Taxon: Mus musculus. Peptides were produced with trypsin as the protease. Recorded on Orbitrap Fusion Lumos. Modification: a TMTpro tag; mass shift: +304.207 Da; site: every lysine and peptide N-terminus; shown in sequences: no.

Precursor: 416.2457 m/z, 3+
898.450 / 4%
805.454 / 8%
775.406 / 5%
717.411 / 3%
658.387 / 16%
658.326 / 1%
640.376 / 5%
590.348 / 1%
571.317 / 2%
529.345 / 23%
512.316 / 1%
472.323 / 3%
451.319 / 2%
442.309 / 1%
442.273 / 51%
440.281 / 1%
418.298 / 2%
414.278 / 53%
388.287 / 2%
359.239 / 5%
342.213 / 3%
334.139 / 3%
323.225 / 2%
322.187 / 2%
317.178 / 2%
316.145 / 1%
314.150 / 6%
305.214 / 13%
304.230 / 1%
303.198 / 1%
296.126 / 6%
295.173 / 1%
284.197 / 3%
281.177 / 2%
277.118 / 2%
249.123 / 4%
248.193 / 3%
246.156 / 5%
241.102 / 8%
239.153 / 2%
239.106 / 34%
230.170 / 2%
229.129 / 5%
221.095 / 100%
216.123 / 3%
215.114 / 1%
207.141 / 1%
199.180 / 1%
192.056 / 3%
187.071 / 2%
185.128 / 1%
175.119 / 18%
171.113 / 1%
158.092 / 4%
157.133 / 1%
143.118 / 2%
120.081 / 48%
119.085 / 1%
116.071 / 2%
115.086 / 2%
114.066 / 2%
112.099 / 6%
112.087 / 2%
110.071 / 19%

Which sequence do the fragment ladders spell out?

The precursor is at m/z 416.2457, its charge is 3+, and its neutral mass is 1245.715 Da.

From a start of water plus a proton (19.018), the y ions read from the C-terminal end:
y1 175.119: +156.101 = R
y2 246.156: +71.037 = A
y3 359.239: +113.083 = L/I
y4 472.323: +113.084 = L/I
y5 529.345: +57.022 = G
y6 658.387: +129.042 = E
y7 805.454: +147.067 = F
The gap from the last y ion to the whole peptide (MH+) is 441.27, which corresponds to H with the terminal +304.21

The b ladder begins at 1.007 (a proton) and is read from the N-terminus:
b1 442.273: +441.266 = H with the terminal +304.21
b(n) 775.406: +333.133 = a gap consistent with F + W, or M(+15.99) + W

HFEGLIAR, calculated mass 1245.715 Da, is the peptide that was matched. The steps do not tell L from I, so the letters chosen there are not shown by the ladders.

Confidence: 0.99
Peak assignments:
ion	m/z
y1	175.12
y2	246.16
y3	359.24
y4	472.32
y5	529.35
y6	658.39
y7	805.45
b1	442.27
b2^2+	295.17
b4	775.41
y1-NH3	158.09
y2-NH3	229.13
y3-NH3	342.21
y5-NH3	512.32
y6-H2O	640.38
a1	414.28
internal GL-CO	143.12
internal IA-CO	157.13
internal GL	171.11
internal IA	185.13
internal EG	187.07
internal FE-CO	249.12
internal FE	277.12
internal GLI	284.20
internal FEG	334.14
H immonium	110.07
R-NH3 immonium	112.09
F immonium	120.08
tag ion	305.21